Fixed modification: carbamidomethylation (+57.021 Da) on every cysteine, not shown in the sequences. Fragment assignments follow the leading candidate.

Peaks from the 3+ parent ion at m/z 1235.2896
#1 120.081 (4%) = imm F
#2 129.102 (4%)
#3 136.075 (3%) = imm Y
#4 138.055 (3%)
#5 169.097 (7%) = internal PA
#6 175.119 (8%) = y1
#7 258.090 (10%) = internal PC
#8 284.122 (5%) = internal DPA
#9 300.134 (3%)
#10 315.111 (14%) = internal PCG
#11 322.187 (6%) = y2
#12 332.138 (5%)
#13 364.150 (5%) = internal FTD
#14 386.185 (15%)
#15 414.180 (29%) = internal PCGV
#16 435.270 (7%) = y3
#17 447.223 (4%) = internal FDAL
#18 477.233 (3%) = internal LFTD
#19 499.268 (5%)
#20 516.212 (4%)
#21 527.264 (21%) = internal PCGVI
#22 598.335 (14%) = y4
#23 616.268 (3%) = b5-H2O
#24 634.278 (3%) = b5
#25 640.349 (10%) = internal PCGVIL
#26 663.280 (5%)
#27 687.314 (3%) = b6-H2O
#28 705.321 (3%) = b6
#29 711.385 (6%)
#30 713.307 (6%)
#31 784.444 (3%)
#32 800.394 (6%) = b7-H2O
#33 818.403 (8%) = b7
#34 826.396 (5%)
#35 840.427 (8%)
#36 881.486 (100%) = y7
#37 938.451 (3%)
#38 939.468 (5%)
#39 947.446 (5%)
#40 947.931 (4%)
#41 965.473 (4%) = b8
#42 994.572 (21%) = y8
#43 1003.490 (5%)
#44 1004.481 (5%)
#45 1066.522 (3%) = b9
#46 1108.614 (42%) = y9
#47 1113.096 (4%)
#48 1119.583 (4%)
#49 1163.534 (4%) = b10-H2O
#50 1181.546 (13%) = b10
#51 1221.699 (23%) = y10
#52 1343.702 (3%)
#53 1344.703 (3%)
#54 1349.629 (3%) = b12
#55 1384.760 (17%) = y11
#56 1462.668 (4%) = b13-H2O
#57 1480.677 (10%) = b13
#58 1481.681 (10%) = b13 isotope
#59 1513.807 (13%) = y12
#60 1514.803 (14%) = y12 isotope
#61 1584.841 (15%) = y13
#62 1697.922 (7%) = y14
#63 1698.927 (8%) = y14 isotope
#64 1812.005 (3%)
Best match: ENKFDALFTDPAMPCGVILAEYLNLPSVYLFR
Estimated probability: 99%
Runners-up: none
Mods: only the fixed ones
Chemical formula: C172H259N39O48S2
Calculated monoisotopic mass: 3702.8466 Da
Explained intensity: 81%
Cleavages seen: 20 of 31
Observed mass: 3702.847 Da
Order not shown by the fragments: E1-D5, P11-A12, P14-I18, P26-V28

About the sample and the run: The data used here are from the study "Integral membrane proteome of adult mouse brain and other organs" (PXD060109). The sample under study is from Mus musculus. Sample details: genotype: wild type; material: lung; extract: integral membrane fraction (carbonate-extracted); time: adult. The proteins were cleaved with trypsin.